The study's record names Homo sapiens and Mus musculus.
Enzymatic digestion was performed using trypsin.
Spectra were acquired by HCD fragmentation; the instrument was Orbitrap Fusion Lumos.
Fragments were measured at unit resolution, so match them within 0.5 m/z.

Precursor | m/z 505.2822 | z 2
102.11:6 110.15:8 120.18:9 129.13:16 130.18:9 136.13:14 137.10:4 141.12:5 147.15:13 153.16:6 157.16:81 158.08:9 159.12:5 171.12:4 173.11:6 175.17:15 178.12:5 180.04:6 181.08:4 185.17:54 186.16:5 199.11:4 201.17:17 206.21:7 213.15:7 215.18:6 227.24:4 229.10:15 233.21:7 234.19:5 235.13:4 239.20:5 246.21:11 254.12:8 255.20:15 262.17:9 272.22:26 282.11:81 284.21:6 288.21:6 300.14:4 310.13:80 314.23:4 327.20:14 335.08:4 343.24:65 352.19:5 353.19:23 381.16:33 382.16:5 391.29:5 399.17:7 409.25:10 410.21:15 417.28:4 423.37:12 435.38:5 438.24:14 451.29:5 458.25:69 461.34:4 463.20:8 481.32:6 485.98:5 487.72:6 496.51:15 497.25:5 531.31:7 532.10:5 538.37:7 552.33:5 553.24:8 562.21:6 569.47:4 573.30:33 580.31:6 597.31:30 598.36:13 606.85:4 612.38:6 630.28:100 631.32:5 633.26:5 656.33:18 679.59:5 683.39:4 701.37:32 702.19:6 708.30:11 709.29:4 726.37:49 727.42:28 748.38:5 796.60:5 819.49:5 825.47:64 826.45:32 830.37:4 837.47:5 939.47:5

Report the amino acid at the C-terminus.
K, that is, lysine.

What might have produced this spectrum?
ALVETSYVK
Estimated probability: 0.99

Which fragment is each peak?
147.15 is y1, 246.21 is y2, 409.25 is y3, 597.31 is y5, 726.37 is y6, 825.47 is y7, 185.17 is b2, 284.21 is b3, 129.13 is y1-H2O, 229.10 is y2-NH3, 391.29 is y3-H2O, 580.31 is y5-NH3, 708.30 is y6-H2O, 157.16 is a2, 496.51 is precursor-H2O^2+, 136.13 is imm Y, 598.36 is y5 M+1, 727.42 is y6 M+1, 826.45 is y7 M+1

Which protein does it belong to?
Melanoma-associated antigen 3 (MAGEA3, P43357, Homo sapiens), residues 277 to 285; number of other genes with the same peptide: 1.